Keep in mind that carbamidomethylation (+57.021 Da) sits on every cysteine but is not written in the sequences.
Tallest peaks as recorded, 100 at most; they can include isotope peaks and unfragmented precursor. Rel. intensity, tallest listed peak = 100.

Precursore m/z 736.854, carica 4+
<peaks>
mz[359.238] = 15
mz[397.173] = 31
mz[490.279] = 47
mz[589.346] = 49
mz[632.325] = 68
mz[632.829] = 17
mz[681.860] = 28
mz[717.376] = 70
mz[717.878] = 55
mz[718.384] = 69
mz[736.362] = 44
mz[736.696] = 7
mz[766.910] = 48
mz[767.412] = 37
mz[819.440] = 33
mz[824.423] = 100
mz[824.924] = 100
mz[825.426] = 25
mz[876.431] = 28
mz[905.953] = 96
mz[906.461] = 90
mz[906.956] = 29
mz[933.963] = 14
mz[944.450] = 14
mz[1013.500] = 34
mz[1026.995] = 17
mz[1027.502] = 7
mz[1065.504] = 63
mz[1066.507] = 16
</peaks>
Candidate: LVEAQSNMAMLTTFNEVDMTEVMALR [about even, 60%]
Neutral mass: 2943.387 Da
Explained peaks:
ion	m/z
y9	1065.504
y5	589.346
y4	490.279
y7	819.440
y9 M+1	1066.507
y3	359.238
b9	944.450

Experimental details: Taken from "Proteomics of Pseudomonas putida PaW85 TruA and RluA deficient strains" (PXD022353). The sample was sourced from Pseudomonas putida KT2440. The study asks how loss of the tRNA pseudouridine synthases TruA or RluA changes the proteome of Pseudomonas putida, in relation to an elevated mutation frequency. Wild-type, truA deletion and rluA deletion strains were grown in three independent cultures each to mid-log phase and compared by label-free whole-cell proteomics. The sample: strain: PaW85 (KT2440 isogenic); material: whole cells; genotype: wild type; medium: M9 glucose + casamino acids; time: mid-log phase. The proteins were cleaved with trypsin. Data acquired on LTQ Orbitrap XL.